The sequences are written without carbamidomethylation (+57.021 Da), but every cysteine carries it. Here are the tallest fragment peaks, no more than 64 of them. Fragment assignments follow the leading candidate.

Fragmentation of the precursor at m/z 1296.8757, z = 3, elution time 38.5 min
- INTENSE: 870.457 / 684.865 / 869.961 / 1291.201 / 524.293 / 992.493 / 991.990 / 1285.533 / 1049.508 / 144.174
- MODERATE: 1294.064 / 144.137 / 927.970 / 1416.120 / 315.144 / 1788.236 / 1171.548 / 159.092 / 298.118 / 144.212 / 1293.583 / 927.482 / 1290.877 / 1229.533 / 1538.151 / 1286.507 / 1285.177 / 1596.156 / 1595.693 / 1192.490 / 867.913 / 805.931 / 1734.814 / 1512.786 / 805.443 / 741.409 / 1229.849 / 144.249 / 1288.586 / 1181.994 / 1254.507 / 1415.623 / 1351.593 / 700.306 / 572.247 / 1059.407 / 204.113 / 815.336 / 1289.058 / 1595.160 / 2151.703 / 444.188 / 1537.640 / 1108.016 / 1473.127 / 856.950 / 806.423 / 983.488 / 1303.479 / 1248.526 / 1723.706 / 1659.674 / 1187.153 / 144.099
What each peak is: y9(2+) 524.293; y12(2+) 684.865; y13(2+) 741.409; y14(2+) 805.443; y15(2+) 869.961; y16(2+) 927.482; y17(2+) 991.990; y18(2+) 1049.508; y20(2+) 1171.548; y22(2+) 1293.583; y24(2+) 1415.623; y25(2+) 1473.127; y26(2+) 1537.640; y27(2+) 1595.160; b2 315.144; b3 444.188; b4 572.247; b5 700.306; b6 815.336; b8 1059.407; b10 1303.479; y17-NH3(2+) 983.488; b2-NH3 298.118; precursor-H2O(3+) 1290.877; precursor-NH3(3+) 1291.201; Imm-W 159.092; y15(2+) 13C 870.457; y17(2+) 13C 992.493; y24(2+) 13C 1416.120; y26(2+) 13C 1538.151
Suggested sequence: WQEQQDEDEDEDEDDEDEQIPSHP[Oxidation]PRRPSHGK
Conf.: 0.20
Other contenders: WQEQQDEDEDEDEDDEDEQIPSHPP[Oxidation]RRPSHGK - 0.20; WQEQQDEDEDEDEDDEDEQIPSHPPRRP[Oxidation]SHGK - 0.20; WQEQQDEDEDEDEDDEDEQIPSHPPRRPSH[Oxidation]GK - 0.10
The doubt is over which residue is modified.

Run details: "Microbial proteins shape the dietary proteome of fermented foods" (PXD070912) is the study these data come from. Recorded for this sample: material: tempeh; extract: SDS lysate, S-Trap tryptic peptides. Protease: trypsin. The peptide ions were fragmented by HCD; the mass spectrometer was Orbitrap Exploris 480.